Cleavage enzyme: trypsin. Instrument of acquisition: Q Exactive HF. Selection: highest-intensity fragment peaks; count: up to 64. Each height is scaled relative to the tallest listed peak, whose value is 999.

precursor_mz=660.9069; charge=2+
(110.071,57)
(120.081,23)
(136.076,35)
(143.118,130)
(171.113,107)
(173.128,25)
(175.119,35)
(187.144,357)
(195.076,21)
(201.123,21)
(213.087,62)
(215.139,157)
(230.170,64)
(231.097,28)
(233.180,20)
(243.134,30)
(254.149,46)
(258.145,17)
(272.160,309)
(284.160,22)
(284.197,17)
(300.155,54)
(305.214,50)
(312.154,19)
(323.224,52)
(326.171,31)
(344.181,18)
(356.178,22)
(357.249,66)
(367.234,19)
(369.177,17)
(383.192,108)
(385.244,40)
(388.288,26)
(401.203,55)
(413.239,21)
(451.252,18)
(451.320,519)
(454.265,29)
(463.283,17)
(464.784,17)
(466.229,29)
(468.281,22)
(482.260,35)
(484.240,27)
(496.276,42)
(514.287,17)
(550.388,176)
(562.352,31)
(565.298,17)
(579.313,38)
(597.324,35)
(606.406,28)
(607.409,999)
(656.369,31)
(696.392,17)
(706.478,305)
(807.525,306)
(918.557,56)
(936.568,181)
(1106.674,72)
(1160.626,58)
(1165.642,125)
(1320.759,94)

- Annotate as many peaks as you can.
  m/z 143.118: int(IG-CO)
m/z 171.113: int(IG)
m/z 173.128: int(TV-CO)
m/z 187.144: a2+
m/z 201.123: int(TV)
m/z 213.087: int(ET-H2O)
m/z 215.139: b2+
m/z 231.097: int(ET)
m/z 243.134: int(LE)
m/z 254.149: b3-H2O+
m/z 258.145: int(TVG)
m/z 272.160: b3+
m/z 284.197: int(IGL)
m/z 300.155: int(GLE)
m/z 305.214: whole tag
m/z 326.171: int(LET-H2O)
m/z 344.181: int(LET)
m/z 357.249: a4+
m/z 367.234: b4-H2O+
m/z 385.244: b4+
m/z 401.203: int(GLET)
m/z 413.239: int(IGLE)
m/z 451.320: y1+
m/z 496.276: b5-H2O+
m/z 514.287: b5+
m/z 550.388: y2+
m/z 597.324: b6-H2O+
m/z 607.409: y3+
m/z 696.392: b7-H2O+
m/z 706.478: y4+
m/z 807.525: y5+
m/z 918.557: y6-H2O+
m/z 936.568: y6+
m/z 1106.674: y8+

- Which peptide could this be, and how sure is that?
  TIGLETVGVK[+304.2071] (secure, 99%)

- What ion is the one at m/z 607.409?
  What appears at m/z 607.409 is y3+, namely the last 3 residues (GVK), charge 1+.

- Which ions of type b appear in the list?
  b2, b3, b4 and b5.